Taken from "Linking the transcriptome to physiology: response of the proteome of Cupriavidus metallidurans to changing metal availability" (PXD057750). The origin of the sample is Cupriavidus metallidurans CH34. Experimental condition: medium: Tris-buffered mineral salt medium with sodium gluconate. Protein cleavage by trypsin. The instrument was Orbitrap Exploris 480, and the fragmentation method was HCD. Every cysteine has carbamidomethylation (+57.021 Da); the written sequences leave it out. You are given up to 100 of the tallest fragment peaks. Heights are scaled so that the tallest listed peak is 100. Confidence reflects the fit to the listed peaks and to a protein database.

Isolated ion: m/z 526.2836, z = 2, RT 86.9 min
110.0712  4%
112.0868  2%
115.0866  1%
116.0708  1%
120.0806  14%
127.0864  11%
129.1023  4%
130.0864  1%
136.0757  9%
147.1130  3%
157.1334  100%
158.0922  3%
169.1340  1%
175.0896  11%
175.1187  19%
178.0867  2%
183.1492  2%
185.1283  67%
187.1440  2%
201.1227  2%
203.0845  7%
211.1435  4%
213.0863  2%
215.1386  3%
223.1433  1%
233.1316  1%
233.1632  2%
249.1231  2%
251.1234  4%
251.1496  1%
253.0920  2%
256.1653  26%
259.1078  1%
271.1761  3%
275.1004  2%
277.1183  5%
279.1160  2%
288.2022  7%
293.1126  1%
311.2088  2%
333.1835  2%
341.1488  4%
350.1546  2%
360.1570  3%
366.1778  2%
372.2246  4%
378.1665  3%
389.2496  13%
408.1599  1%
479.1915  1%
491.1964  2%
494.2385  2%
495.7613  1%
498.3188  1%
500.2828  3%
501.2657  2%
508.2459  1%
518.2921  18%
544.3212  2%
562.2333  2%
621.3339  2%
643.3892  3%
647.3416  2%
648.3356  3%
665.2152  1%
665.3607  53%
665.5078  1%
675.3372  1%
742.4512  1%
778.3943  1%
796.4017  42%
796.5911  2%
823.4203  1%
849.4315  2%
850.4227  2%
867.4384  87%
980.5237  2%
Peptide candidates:
1. ALAMFETIR, confident
PTMs: none
Molecular formula: C47H78N12O13S
Source protein: 2-methylaconitate cis-trans isomerase PrpF (Rmet_1584, Q1LN09)
Protein positions: 247-255
Taxon: Cupriavidus metallidurans
Precursor neutral mass: 1050.553 Da
Residues the ladder does not order: none
Peak assignments: 112.0868 = imm R-NH3, 120.0806 = imm F, 157.1334 = a2, 158.0922 = y1-NH3, 175.0896 = internal-AM-CO, 175.1187 = y1, 185.1283 = b2, 187.1440 = internal-TI-CO, 203.0845 = internal-AM, 215.1386 = internal-TI, 249.1231 = internal-FE-CO, 251.1234 = internal-MF-CO, 256.1653 = b3, 259.1078 = internal-FE-H2O, 271.1761 = y2-NH3, 277.1183 = internal-FE, 279.1160 = internal-MF, 288.2022 = y2, 333.1835 = y5^2+, 350.1546 = internal-AMF, 360.1570 = internal-FET-H2O, 372.2246 = y3-NH3, 378.1665 = internal-FET, 389.2496 = y3, 408.1599 = internal-MFE, 479.1915 = internal-AMFE, 500.2828 = y4-H2O, 501.2657 = y4-NH3, 518.2921 = y4, 648.3356 = y5-NH3, 665.3607 = y5, 778.3943 = y6-H2O, 796.4017 = y6, 849.4315 = y7-H2O, 867.4384 = y7, 980.5237 = y8
Further peaks fit a co-eluting peptide: HIDQITEVVQQIR/3 at m/z 526.96, with 251.1496 = b2, 366.1778 = b3, 494.2385 = b4, 544.3212 = y4, 643.3892 = y5, 742.4512 = y6